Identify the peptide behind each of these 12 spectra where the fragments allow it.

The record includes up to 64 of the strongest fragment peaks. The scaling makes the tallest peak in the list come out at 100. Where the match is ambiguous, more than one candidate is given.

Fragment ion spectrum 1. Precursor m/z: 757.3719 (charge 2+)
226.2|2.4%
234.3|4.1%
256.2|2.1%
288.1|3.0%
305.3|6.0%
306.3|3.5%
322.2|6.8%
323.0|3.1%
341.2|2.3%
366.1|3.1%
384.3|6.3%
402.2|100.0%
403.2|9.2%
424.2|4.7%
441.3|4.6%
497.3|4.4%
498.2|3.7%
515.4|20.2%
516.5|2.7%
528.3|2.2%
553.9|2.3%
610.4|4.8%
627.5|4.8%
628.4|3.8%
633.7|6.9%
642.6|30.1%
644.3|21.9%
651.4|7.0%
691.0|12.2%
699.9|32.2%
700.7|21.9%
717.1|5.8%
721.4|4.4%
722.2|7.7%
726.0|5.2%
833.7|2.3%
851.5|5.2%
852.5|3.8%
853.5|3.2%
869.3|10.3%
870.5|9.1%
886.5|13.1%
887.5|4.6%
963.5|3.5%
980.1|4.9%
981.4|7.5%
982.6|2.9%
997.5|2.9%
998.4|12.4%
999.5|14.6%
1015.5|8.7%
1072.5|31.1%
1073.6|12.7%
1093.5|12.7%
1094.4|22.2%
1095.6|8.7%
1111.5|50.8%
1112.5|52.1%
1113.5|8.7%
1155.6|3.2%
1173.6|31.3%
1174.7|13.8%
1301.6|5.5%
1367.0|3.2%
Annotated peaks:
234.3 → y2 +SK
305.3 → y3 +A
402.2 → y4 +P
515.4 → y5 +I
644.3 → y6 +E
886.5 → y8 +EI
1015.5 → y9 +E
1072.5 → y10 +G
1173.6 → y11 +T
1301.6 → y12 +Q
651.4 → y12^2
699.9 → y13^2 +P
341.2 → b3 +N[Deamidated]PQ
999.5 → b9
1112.5 → b10 +I
288.1 → y3-17
497.3 → y5-18
997.5 → y9-18
1155.6 → y11-18
642.6 → y12-18^2
691.0 → y13-18^2
424.2 → b4-18
981.4 → b9-18
1094.4 → b10-18
403.2 → y4 13C
516.5 → y5 13C
887.5 → y8 13C
1073.6 → y10 13C
1113.5 → b10 13C
1174.7 → y11 13C
Sequence: N[Deamidated]PQTGEEIEIPASK
ID confidence: 0.98
Alternatives: n/a
Mods: deamidation on N1
Elemental formula: C64H104N16O26
Precursor error: -1.0 ppm
Protein: DNA-binding protein HU 1 (hbs, P08821)
Neutral mass: 1512.729 Da

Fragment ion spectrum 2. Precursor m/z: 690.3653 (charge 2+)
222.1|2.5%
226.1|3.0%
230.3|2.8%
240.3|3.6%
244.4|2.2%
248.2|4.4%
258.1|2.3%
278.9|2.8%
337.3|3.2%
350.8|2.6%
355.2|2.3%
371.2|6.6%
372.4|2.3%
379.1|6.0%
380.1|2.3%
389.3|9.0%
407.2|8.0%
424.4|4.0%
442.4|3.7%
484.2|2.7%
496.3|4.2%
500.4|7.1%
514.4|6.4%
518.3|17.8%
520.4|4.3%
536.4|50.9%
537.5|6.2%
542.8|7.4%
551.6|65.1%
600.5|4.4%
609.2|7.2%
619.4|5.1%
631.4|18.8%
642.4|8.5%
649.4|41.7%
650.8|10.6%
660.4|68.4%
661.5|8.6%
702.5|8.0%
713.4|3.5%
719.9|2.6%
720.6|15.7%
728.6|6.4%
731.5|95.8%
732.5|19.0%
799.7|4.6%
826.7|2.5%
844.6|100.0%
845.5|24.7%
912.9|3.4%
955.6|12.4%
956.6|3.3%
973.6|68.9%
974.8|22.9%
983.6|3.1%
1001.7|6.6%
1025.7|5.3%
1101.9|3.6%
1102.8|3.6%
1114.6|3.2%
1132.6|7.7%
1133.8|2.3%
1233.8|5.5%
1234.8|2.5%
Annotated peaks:
248.2 → y2 +TK
660.4 → y6
731.5 → y7 +A
844.6 → y8 +I
973.6 → y9 +E
551.6 → y10^2 +K
407.2 → b3 +YN[Deamidated]K
536.4 → b4 +E
649.4 → b5 +I
720.6 → b6 +A
1001.7 → b9 +PAL
1132.6 → b10 +M
1233.8 → b11 +T
230.3 → y2-18
642.4 → y6-18
826.7 → y8-18
955.6 → y9-18
389.3 → b3-18
518.3 → b4-18
631.4 → b5-18
702.5 → b6-18
983.6 → b9-18
1114.6 → b10-18
537.5 → b4 13C
661.5 → y6 13C
732.5 → y7 13C
845.5 → y8 13C
974.8 → y9 13C
1133.8 → b10 13C
1234.8 → b11 13C
Sequence: YN[Deamidated]KEIAPALMTK
ID confidence: 0.85
Alternatives: n/a
Mods: deamidation on N2
Elemental formula: C62H102N14O19S
Precursor error: -0.4 ppm
Protein: Large ribosomal subunit protein uL5 (rplE, P12877)
Neutral mass: 1378.716 Da

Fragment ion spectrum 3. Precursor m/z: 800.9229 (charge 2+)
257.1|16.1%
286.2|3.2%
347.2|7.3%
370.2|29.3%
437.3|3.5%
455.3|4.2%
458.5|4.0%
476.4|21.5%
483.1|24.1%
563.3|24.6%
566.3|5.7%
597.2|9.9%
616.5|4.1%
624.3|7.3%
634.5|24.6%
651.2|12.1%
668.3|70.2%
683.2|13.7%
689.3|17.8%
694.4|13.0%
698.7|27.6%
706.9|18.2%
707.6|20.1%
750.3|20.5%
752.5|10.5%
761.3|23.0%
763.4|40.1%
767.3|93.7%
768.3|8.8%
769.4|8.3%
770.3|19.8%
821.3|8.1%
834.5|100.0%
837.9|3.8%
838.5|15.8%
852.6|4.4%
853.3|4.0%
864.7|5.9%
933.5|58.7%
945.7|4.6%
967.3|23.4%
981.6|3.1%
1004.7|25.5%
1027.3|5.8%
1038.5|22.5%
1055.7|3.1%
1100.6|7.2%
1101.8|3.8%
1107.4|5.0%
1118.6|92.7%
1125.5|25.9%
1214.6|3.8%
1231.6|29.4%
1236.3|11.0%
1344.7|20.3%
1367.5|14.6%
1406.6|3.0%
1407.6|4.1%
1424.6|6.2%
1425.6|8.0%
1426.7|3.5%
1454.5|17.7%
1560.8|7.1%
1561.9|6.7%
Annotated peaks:
347.2 → y3 +LSK
476.4 → y4 +E
563.3 → y5 +S
634.5 → y6 +A
763.4 → y7 +E
834.5 → y8 +A
933.5 → y9 +V
1004.7 → y10 +A
1118.6 → y11 +N
1231.6 → y12 +I
1344.7 → y13 +L
257.1 → b2 +[Delta:H(2)C(2)]-TE
370.2 → b3 +L
483.1 → b4 +I
597.2 → b5 +N
668.3 → b6 +A
767.3 → b7 +V
838.5 → b8 +A
967.3 → b9 +E
1038.5 → b10 +A
1125.5 → b11 +S
1367.5 → b13 +EL
1454.5 → b14 +S
1100.6 → y11-18
1214.6 → y12-17
651.2 → b6-17
750.3 → b7-17
1107.4 → b11-18
455.3 → a4
768.3 → b7 13C
Sequence: [Delta:H(2)C(2)]-TELINAVAEASELSK
ID confidence: 0.90
Alternatives: n/a
Mods: an acetaldehyde adduct on the N-terminus
Precursor error: -2.7 ppm
Protein: DNA-binding protein HU 1 (hbs, P08821)
Neutral mass: 1599.831 Da

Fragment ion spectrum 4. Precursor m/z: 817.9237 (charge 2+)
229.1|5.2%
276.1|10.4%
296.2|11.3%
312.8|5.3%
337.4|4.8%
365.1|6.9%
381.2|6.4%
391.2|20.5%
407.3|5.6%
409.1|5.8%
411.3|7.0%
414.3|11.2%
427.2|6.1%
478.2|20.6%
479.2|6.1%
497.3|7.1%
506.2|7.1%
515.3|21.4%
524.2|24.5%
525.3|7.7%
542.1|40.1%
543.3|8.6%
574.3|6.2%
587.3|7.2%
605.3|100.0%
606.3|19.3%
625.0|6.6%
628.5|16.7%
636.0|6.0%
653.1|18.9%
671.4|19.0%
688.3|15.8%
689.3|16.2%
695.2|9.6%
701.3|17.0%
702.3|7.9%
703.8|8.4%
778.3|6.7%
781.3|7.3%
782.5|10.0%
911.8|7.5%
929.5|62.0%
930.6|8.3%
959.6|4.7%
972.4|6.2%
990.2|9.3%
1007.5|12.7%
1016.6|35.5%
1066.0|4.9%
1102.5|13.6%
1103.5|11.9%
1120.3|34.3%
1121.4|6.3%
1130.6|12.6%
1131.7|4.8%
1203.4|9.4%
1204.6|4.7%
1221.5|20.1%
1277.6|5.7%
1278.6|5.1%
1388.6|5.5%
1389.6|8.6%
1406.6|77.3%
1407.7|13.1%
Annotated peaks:
414.3 → y4
515.3 → y5 +T
628.5 → y6 +I
929.5 → y9 +PGF
1016.6 → y10 +S
1130.6 → y11 +N
1277.6 → y12 +F
1406.6 → y13 +E
1007.5 → b9
1120.3 → b10 +I
1221.5 → b11 +T
497.3 → y5-18
688.3 → b6-18
689.3 → b6-17
1102.5 → b10-18
1389.6 → b13-17
703.8 → y13^2 or b13^2
930.6 → y9 13C
1121.4 → b10 13C
1131.7 → y11 13C
1407.7 → y13 13C
Sequence: IDEFNSPGFITGKPL
ID confidence: 0.98
Alternatives: n/a
Mods: none
Elemental formula: C76H115N17O23
Precursor error: -1.4 ppm
Protein: Cryptic catabolic NAD-specific glutamate dehydrogenase GudB (gudB, P50735)
Neutral mass: 1633.833 Da

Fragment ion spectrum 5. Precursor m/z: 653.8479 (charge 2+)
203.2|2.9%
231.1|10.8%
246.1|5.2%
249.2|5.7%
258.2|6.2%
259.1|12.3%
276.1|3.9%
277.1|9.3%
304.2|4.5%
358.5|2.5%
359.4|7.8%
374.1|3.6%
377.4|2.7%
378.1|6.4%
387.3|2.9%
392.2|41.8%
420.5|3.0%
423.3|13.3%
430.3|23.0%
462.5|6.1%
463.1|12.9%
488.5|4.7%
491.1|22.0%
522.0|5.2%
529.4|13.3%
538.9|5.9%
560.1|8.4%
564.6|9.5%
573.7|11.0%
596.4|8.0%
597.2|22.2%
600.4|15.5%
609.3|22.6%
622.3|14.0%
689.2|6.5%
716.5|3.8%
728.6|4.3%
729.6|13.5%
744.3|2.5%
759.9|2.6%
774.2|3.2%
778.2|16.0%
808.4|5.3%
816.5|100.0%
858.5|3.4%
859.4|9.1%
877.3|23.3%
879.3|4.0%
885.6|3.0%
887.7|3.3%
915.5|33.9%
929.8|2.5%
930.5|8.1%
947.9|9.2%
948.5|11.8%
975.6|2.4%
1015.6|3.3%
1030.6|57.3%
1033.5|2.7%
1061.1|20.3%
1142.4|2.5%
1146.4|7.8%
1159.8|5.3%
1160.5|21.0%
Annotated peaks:
246.1 → y2 +VK
359.4 → y3 +L
430.3 → y4 +A
529.4 → y5 +V
600.4 → y6 +A
729.6 → y7 +E
816.5 → y8 +S
915.5 → y9 +V
1030.6 → y10 +D
597.2 → y11^2 +Y
277.1 → b2 +[Acetyl]-AY
392.2 → b3 +D
491.1 → b4 +V
778.2 → b7 +SEA
877.3 → b8 +V
948.5 → b9 +A
1160.5 → b11 +LV
259.1 → b2-18
374.1 → b3-18
560.1 → b5-18
689.2 → b6-18
859.4 → b8-18
930.5 → b9-18
1142.4 → b11-18
249.2 → a2
463.1 → a4
1033.5 → a10
Sequence: [Acetyl]-AYDVSEAVALVK
ID confidence: 0.85
Alternatives: n/a
Mods: acetylation on the N-terminus
Elemental formula: C59H95N13O20
Precursor error: -0.3 ppm
Protein: Large ribosomal subunit protein uL1 (rplA, Q06797)
Neutral mass: 1305.681 Da

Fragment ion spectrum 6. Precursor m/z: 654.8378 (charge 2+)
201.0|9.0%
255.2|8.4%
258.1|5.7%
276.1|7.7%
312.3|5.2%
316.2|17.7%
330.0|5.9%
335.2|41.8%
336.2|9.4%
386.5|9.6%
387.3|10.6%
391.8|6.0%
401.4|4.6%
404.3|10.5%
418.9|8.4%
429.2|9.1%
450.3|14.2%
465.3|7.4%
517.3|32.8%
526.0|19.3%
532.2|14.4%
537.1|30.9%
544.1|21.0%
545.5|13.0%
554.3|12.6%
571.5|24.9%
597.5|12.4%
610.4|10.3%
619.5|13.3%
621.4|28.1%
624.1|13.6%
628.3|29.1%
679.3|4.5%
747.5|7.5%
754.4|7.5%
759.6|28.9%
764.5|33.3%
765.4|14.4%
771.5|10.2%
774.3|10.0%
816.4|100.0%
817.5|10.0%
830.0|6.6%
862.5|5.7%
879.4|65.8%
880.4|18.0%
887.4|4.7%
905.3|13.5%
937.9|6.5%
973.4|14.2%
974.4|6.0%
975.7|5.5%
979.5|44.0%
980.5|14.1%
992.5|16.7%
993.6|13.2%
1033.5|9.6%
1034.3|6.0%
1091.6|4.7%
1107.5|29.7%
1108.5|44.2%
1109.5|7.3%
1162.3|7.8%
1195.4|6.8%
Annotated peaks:
276.1 → y2 +EK
404.3 → y3 +Q
517.3 → y4 +L
759.6 → y6 +LQ[Deamidated]
816.4 → y7 +G
979.5 → y8 +Y
1108.5 → y9 +E
1195.4 → y10 +S
201.0 → b2 +LS
330.0 → b3 +E
905.3 → b8
1033.5 → b9 +Q
258.1 → y2-18
628.3 → y5-18
1091.6 → y9-17
312.3 → b3-18
532.2 → b5-18
774.3 → b7-18
887.4 → b8-18
465.3 → a4
817.5 → y7 13C
980.5 → y8 13C
1034.3 → b9 13C
1109.5 → y9 13C
Sequence: LSEYGLQ[Deamidated]LQEK
ID confidence: 0.98
Alternatives: n/a
Mods: deamidation on Q7
Elemental formula: C58H93N13O21
Precursor error: +0.1 ppm
Protein: Small ribosomal subunit protein uS4 (rpsD, P21466)
Neutral mass: 1307.661 Da

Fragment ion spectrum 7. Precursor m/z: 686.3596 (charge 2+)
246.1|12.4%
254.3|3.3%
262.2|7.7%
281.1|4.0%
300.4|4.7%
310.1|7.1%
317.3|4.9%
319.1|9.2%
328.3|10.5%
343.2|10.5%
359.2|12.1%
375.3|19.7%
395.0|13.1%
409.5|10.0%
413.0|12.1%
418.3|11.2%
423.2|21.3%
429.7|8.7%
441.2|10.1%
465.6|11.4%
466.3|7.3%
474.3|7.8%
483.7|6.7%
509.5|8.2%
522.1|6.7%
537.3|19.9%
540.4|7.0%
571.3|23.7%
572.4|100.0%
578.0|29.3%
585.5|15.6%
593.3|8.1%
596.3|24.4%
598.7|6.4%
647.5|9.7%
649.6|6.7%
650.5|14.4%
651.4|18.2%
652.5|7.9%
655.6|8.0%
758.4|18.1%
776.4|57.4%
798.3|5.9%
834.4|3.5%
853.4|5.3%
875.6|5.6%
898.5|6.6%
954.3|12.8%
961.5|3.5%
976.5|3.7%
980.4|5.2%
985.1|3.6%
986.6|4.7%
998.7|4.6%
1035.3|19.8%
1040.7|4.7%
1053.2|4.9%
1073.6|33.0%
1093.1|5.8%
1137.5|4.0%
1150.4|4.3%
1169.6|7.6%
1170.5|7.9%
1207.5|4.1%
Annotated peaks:
319.1 → y3 +TAK
418.3 → y4 +V
647.5 → y7 +GAT
776.4 → y8 +E
976.5 → y10 +TV
1073.6 → y11 +P
537.3 → y11^2
596.3 → b6
853.4 → b9 +EGA
954.3 → b10 +T
572.4 → y6-18
758.4 → y8-18
1169.6 → y12-18
1170.5 → y12-17
585.5 → y12-18^2
281.1 → b3-18
1137.5 → b12-17
1207.5 → b13-18
Sequence: [Formyl]-VGNPTVEGATVTAK
ID confidence: 0.85
Alternatives: n/a
Mods: formylation on the N-terminus
Elemental formula: C58H98N16O22
Precursor error: +0.4 ppm
Protein: Large ribosomal subunit protein bL21 (rplU, P26908)
Neutral mass: 1370.705 Da

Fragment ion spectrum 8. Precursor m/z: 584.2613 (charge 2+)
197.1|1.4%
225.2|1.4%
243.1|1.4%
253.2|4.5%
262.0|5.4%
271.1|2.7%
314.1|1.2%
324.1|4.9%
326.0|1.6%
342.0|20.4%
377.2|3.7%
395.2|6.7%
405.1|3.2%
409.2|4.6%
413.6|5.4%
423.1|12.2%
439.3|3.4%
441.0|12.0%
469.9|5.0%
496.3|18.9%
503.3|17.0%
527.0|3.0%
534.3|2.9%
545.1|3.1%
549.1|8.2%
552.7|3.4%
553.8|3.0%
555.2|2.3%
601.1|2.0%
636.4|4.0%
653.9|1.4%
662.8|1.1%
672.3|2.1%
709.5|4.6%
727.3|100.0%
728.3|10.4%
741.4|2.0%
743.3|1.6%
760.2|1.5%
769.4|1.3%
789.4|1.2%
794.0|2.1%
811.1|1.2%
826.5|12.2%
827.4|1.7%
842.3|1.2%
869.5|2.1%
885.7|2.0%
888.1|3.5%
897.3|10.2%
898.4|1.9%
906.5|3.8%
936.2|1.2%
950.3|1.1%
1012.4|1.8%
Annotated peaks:
262.0 → y2 +SR
409.2 → y3 +M[Oxidation]
496.3 → y4 +S
727.3 → y6 +C[Carbamidomethyl]A
826.5 → y7 +V
897.3 → y8 +A
271.1 → b2 +[Acetyl]-LD
342.0 → b3 +A
441.0 → b4 +V
601.1 → b5 +C[Carbamidomethyl]
672.3 → b6 +A
906.5 → b8 +SM[Oxidation]
253.2 → b2-18
324.1 → b3-18
423.1 → b4-18
728.3 → y6 13C
827.4 → y7 13C
898.4 → y8 13C
Sequence: [Acetyl]-LDAVC[Carbamidomethyl]ASM[Oxidation]SR
ID confidence: 0.85
Alternatives: n/a
Mods: acetylation on the N-terminus, carbamidomethylation on C5 and oxidation on M8
Elemental formula: C45H78N14O18S2
Precursor error: +1.8 ppm
Protein: Ribosome-associated protein quality control protein P2 (rqcP2, P71020)
Neutral mass: 1166.508 Da

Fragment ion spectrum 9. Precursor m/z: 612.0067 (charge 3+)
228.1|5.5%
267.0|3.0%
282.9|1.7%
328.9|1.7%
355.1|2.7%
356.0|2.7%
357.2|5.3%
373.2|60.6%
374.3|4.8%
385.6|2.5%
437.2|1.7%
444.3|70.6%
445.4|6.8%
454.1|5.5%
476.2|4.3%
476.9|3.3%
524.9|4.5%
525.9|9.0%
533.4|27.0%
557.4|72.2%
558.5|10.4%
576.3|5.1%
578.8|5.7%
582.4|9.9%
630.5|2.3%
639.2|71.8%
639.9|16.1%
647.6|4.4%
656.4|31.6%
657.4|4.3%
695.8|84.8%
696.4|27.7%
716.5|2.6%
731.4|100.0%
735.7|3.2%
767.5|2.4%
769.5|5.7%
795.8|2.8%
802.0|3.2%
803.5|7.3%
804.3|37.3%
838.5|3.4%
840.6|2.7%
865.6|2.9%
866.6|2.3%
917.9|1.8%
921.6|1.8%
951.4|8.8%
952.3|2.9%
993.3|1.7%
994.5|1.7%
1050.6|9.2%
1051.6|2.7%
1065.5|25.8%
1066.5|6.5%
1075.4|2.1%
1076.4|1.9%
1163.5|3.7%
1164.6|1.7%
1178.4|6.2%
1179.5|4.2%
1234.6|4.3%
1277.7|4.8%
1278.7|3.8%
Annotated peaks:
373.2 → y3 +PTR
444.3 → y4 +A
557.4 → y5 +I
656.4 → y6 +V
769.5 → y7 +I
840.6 → y8 +A
647.6 → y12^2
804.3 → y15^2 +PES
228.1 → b2 +IN
454.1 → b4 +PE
994.5 → b9
1065.5 → b10 +A
533.4 → b10^2
1178.4 → b11 +I
1277.7 → b12 +V
639.2 → b12^2
695.8 → b13^2 +I
731.4 → b14^2 +A
355.1 → y3-18
374.3 → y3 13C
445.4 → y4 13C
558.5 → y5 13C
657.4 → y6 13C
1066.5 → b10 13C
1179.5 → b11 13C
1278.7 → b12 13C
Sequence: INPESPNIQ[Deamidated]AIVIAPTR
ID confidence: 0.70
Alternatives: INPESPN[Deamidated]IQAIVIAPTR (0.30)
The peaks do not settle the modification site.
Protein: DEAD-box ATP-dependent RNA helicase CshA (cshA, P96614)
Neutral mass: 1832.998 Da

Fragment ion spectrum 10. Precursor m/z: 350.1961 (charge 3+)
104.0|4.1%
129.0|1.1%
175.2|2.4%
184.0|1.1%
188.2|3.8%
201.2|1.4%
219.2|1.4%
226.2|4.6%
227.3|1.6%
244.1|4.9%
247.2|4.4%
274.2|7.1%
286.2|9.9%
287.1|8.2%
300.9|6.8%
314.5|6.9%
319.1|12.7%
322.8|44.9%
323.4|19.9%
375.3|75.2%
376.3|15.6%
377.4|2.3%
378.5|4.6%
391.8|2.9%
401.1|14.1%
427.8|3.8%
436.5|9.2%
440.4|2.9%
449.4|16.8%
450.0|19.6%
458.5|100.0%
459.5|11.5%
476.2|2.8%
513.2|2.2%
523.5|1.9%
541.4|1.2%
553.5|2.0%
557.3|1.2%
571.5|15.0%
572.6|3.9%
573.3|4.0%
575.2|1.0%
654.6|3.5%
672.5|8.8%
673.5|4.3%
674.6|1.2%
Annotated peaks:
175.2 → y1 +R
274.2 → y2 +V
375.3 → y3 +T
571.5 → y5 +PV
286.2 → y5^2
672.5 → y6 +T
401.1 → y7^2 +K
458.5 → y8^2 +D
247.2 → b2 +MD
476.2 → b4 +KT
573.3 → b5 +P
391.8 → y7-18^2
449.4 → y8-18^2
427.8 → b8-18^2
376.3 → y3 13C
572.6 → y5 13C
673.5 → y6 13C
Sequence: MDKTPVTVR with an M+2 precursor
ID confidence: 0.99
Alternatives: n/a
Mods: none
Elemental formula: C44H79N13O14S
Protein: Replication initiation factor RepA (repA, Q84BM6)
Neutral mass: 1047.566 Da (M+2 peak)

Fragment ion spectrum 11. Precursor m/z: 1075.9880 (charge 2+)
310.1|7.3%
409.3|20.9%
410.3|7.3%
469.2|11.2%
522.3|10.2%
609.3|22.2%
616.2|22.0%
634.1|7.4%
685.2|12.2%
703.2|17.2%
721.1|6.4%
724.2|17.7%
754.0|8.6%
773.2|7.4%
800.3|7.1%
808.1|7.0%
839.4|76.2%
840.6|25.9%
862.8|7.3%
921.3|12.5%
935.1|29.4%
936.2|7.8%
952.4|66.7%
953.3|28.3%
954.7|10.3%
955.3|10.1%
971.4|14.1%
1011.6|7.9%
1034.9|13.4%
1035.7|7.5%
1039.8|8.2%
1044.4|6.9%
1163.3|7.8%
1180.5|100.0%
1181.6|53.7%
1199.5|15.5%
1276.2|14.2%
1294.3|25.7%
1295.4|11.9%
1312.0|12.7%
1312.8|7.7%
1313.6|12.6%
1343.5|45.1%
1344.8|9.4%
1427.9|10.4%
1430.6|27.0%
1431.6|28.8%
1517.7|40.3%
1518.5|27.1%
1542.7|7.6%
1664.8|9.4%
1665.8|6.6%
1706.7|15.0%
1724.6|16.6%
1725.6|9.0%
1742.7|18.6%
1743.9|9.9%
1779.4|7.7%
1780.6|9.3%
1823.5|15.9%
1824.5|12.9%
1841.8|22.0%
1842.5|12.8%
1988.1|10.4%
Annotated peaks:
310.1 → y2 +YK
409.3 → y3 +V
522.3 → y4 +I
609.3 → y5 +S
724.2 → y6 +D
839.4 → y7 +D
952.4 → y8 +L
1180.5 → y10 +DL
1343.5 → y11 +Y
1430.6 → y12 +S
1517.7 → y13 +S
1664.8 → y14 +M[Oxidation]
955.3 → y16^2 +Q[Deamidated]D
1011.6 → y17^2 +L
634.1 → b5
721.1 → b6 +S
971.4 → b8 +SY
1199.5 → b10 +DL
1542.7 → b13 +LDD
1742.7 → b15 +SI
1841.8 → b16 +V
469.2 → b4-18
616.2 → b5-18
703.2 → b6-18
1724.6 → b15-18
410.3 → y3 13C
840.6 → y7 13C
1181.6 → y10 13C
1431.6 → y12 13C
1518.5 → y13 13C
1665.8 → y14 13C
1725.6 → b15-18 13C
1743.9 → b15 13C
Sequence: ELQ[Deamidated]DM[Oxidation]SSYDLLDDSIVYK
ID confidence: 0.90
Alternatives: n/a
Mods: deamidation on Q3 and oxidation on M5
Elemental formula: C93H143N19O37S
Precursor error: +0.1 ppm
Protein: DNA integrity scanning protein DisA (disA, P37573)
Neutral mass: 2149.961 Da

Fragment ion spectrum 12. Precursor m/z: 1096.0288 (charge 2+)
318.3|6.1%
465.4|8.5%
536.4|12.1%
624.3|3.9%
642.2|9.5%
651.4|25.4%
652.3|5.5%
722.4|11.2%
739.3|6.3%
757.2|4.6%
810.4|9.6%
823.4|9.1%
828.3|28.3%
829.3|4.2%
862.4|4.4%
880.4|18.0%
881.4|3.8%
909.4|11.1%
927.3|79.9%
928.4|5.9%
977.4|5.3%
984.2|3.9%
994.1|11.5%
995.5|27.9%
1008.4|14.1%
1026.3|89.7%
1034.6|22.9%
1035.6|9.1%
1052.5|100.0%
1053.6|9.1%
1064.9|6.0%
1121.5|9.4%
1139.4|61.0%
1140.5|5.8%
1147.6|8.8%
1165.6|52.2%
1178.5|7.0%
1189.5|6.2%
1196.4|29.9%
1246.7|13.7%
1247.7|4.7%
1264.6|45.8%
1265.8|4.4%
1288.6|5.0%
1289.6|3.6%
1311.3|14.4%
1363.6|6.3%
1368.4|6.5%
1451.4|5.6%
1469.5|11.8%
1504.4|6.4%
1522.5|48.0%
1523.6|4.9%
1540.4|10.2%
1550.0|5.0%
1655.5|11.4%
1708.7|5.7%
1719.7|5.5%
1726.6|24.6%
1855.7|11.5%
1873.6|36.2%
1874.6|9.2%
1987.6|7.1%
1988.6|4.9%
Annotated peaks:
318.3 → y3 +NGK
465.4 → y4 +F
536.4 → y5 +A
651.4 → y6 +D
722.4 → y7 +A
823.4 → y8 +T
880.4 → y9 +G
995.5 → y10 +D
1052.5 → y11 +G
1165.6 → y12 +L
1264.6 → y13 +V
1363.6 → y14 +V
1719.7 → y18
642.2 → b7
757.2 → b8 +D
828.3 → b9 +A
927.3 → b10 +V
1026.3 → b11 +V
1139.4 → b12 +L
1196.4 → b13 +G
1311.3 → b14 +D
1368.4 → b15 +G
1469.5 → b16 +T
1540.4 → b17 +A
1655.5 → b18 +D
1726.6 → b19 +A
1873.6 → b20 +F
862.4 → y9-18
977.4 → y10-18
624.3 → b7-18
739.3 → b8-18
810.4 → b9-18
909.4 → b10-18
1008.4 → b11-18
1121.5 → b12-18
1178.5 → b13-18
1522.5 → b17-18
1708.7 → b19-18
1855.7 → b20-18
652.3 → y6 13C
829.3 → b9 13C
881.4 → y9 13C
928.4 → b10 13C
1053.6 → y11 13C
1140.5 → b12 13C
1265.8 → y13 13C
1523.6 → b17-18 13C
1874.6 → b20 13C
Sequence: [Acetyl]-TADAAGLDAVVLGDGTADAFNGK
ID confidence: 0.85
Alternatives: n/a
Mods: acetylation on the N-terminus
Elemental formula: C93H147N25O36
Precursor error: -0.5 ppm
Protein: 23S rRNA (guanosine(2553)-2'-O)-methyltransferase RlmP (rlmP, P94538)
Neutral mass: 2190.043 Da

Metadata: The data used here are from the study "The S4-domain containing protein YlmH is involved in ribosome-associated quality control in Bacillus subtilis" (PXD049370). Sample species: Bacillus subtilis subsp. subtilis str. 168. The peptides come from proteins digested with trypsin. MS instrument: Q Exactive Plus. The fragment scans are low resolution (about ±0.5 m/z).